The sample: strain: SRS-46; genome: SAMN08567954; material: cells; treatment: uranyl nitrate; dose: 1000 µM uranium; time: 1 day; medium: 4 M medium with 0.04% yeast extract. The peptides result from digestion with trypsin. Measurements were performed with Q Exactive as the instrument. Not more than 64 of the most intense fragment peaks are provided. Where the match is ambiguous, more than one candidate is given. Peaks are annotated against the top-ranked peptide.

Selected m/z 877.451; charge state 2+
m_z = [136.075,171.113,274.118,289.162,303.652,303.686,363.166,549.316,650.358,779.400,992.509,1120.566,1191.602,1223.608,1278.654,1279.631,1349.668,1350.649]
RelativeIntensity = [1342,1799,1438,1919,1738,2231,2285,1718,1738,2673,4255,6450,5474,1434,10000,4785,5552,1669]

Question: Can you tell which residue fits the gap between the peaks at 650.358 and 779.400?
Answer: The observed gap, 129.042, agrees with the residue mass of glutamate (E), 129.043.

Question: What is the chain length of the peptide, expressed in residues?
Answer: Residues: 16.

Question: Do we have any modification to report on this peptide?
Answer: No, none to report.

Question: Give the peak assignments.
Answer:
289.162,y2
549.316,y4
650.358,y5
779.400,y6
992.509,y8
1120.566,y9
1191.602,y10
1278.654,y11
1349.668,y12
171.113,b2
363.166,int GSFA

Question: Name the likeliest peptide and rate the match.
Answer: IGSFASAQNVETFLNR - very strong

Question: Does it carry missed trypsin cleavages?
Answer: It has none.

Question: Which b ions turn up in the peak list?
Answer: b2.

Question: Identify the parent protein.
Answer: EvpB family type VI secretion protein (DM43_6207, A0AA88ZBJ0, Burkholderia cepacia), residues 411 to 426 (not unique: other genes encoding it, 4).